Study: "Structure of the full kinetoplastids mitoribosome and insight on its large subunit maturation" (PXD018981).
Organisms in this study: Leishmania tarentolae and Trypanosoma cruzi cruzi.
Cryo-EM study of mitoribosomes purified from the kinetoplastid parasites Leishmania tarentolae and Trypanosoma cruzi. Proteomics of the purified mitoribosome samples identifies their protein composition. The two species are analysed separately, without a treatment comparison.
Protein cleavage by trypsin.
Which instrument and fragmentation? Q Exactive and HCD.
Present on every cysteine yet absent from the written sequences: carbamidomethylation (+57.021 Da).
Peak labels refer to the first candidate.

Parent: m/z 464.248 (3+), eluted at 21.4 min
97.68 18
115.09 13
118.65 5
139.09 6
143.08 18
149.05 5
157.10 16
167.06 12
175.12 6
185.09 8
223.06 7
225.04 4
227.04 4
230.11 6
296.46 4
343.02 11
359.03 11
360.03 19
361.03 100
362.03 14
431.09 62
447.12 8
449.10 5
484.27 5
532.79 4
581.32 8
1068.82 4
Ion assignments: 143.08 b2 | 115.09 a2 | 581.32 y12++ | 230.11 b3 | 175.12 y1 | 484.27 y10++ | 532.79 y11++
Hits:
1. AASPPGAAVGSGHRR, 90%
Monoisotopic mass: 1389.7225 Da
Share of listed intensity explained: 15%
Neutral mass: 1389.722 Da
Order taken from the database: G6-R14